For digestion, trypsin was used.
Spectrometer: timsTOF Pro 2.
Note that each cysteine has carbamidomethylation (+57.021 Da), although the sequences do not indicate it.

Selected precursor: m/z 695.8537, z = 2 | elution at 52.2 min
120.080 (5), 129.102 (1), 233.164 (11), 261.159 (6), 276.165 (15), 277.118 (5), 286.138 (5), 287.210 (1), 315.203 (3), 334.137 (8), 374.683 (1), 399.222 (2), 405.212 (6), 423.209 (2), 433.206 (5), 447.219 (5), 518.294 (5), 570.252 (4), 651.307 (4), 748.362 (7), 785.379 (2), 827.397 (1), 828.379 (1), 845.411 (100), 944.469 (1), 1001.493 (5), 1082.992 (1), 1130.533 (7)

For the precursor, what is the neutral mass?
The neutral mass is 1389.693 Da, from (m/z − 1.00728) × 2.

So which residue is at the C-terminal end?
That is arginine (R).

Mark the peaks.
m/z 276.165: y2
m/z 651.307: y5
m/z 748.362: y6
m/z 374.683: y6++
m/z 845.411: y7
m/z 423.209: y7++
m/z 944.469: y8
m/z 1001.493: y9
m/z 1130.533: y10
m/z 261.159: b2
m/z 447.219: b4
m/z 827.397: y7-H2O
m/z 828.379: y7-NH3
m/z 233.164: a2
m/z 277.118: internal-FE
m/z 286.138: internal-EGV
m/z 334.137: internal-FEG
m/z 433.206: internal-FEGV
m/z 570.252: internal-PPPYD
m/z 120.080: immonium F

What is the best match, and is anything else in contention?
IFEGVPPPYDTR
Estimated probability: 0.99
Other contenders: none